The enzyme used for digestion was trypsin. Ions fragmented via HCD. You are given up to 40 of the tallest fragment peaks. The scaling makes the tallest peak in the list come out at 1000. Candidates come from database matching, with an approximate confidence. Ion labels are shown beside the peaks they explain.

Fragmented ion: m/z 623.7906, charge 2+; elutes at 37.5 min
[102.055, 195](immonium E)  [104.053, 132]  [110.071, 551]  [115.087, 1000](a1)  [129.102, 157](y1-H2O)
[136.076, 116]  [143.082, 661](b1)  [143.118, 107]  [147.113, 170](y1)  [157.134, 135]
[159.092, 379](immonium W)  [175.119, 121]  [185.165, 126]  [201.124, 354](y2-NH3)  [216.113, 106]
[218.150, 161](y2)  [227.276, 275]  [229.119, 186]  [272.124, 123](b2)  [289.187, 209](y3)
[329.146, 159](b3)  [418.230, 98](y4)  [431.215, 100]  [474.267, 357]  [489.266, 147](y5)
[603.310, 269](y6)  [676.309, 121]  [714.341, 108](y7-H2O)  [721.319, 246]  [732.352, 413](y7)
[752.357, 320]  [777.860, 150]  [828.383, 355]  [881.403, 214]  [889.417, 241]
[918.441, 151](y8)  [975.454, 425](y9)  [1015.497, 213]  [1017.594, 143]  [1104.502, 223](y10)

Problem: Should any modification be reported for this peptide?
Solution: Yes. Reportable: carbamylation on the N-terminus.

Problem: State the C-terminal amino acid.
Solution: Lysine, written K.

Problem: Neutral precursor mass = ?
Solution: Neutral mass = 2 × (m/z − 1.00728) = 1245.567 Da.

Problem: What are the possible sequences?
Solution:
1) [Carbamyl]-VEGWENAEAAK: very likely, 85%

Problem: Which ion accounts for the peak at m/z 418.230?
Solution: The annotation at m/z 418.230 is y4, which stands for the last 4 residues (EAAK), charge 1+.